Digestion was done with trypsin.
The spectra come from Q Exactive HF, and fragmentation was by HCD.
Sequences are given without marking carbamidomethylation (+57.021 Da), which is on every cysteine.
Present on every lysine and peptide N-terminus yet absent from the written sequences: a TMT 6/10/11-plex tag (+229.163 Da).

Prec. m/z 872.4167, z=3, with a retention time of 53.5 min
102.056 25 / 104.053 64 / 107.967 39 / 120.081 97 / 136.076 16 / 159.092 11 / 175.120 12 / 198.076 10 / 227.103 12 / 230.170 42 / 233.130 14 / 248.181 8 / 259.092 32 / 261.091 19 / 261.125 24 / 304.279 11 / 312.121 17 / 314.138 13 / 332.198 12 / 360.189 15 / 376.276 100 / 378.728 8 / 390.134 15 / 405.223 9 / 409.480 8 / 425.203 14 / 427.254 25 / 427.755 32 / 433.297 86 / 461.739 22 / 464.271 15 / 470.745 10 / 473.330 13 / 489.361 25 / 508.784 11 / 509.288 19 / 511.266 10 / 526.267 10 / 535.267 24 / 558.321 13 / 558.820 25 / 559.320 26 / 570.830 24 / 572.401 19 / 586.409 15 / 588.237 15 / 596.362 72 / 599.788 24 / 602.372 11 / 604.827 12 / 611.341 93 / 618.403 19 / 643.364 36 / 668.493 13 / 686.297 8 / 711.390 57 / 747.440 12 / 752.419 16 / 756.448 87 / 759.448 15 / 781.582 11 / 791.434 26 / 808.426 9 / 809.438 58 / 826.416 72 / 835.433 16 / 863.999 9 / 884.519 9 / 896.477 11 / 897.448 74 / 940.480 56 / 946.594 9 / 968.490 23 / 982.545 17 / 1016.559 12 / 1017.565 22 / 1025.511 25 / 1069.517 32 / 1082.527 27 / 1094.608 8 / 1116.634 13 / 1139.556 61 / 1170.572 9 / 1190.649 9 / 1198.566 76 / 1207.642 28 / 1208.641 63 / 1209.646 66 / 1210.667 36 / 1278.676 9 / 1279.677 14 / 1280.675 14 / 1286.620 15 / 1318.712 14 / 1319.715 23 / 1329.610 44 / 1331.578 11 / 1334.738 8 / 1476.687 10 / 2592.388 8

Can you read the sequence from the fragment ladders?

The neutral mass calculated from the precursor m/z 872.4167 and charge 3+ is 2614.228 Da.

y series (read from the C-terminus; start 19.018, water plus a proton):
y1 376.276: +357.258 = K(+229.16)
y2 433.297: +57.021 = G
y3 596.362: +163.065 = Y
y4 711.390: +115.028 = D
y5 826.416: +115.026 = D
y6 897.448: +71.032 = A
y7 968.490: +71.042 = A
y8 1025.511: +57.021 = G
y9 1082.527: +57.016 = G
y10 1139.556: +57.029 = G
y11 1286.620: +147.064 = F
The gap from the last y ion to the whole peptide (MH+) is 1328.62, which corresponds to a gap, left open

b ladder (N-terminus first), start = proton (1.007):
b2 464.271: +463.264 = perhaps A + Y, or F + S, or H + P, after taking off the terminal +229.16 (order unknown)
b3 611.341: +147.070 = F
b5 809.438: +198.097 = perhaps P + T (order unknown)
b6 940.480: +131.042 = M
b7 1069.517: +129.037 = E
b8 1198.566: +129.049 = E
b9 1329.610: +131.044 = M
b10 1476.687: +147.077 = F

Putting the steps together: [463.264]F[198.097]MEEMFGGGAADDYGK. This is not a full sequence.

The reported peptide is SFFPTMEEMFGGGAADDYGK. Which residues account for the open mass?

463.264: (tmt)-SF, 463.263 by calculation
198.097: PT, 198.100 by calculation
Peptide mass: 2614.213 Da (calculated).

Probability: 0.99
Peak labels: 102.056 -> imm. E | 104.053 -> imm. M | 120.081 -> imm. F | 136.076 -> imm. Y | 230.170 -> whole tag | 259.092 -> internal EE | 261.091 -> internal ME | 376.276 -> y1 | 390.134 -> internal MEE | 433.297 -> y2 | 464.271 -> b2 | 588.237 -> internal PTMEE | 596.362 -> y3 | 611.341 -> b3 | 711.390 -> y4 | 791.434 -> b5-H2O | 809.438 -> b5 | 826.416 -> y5 | 897.448 -> y6 | 940.480 -> b6 | 968.490 -> y7 | 1025.511 -> y8 | 1069.517 -> b7 | 1082.527 -> y9 | 1139.556 -> y10 | 1170.572 -> a8 | 1198.566 -> b8 | 1286.620 -> y11 | 1329.610 -> b9 | 1476.687 -> b10
Likely also present: AAAAELPYVFAAPESFEELK (3+, m/z 871.15): 489.361 -> y2 | 618.403 -> y3 | 643.364 -> b5 | 756.448 -> b6 | 1016.559 -> b8 | 1207.642 -> y8 | 1278.676 -> y9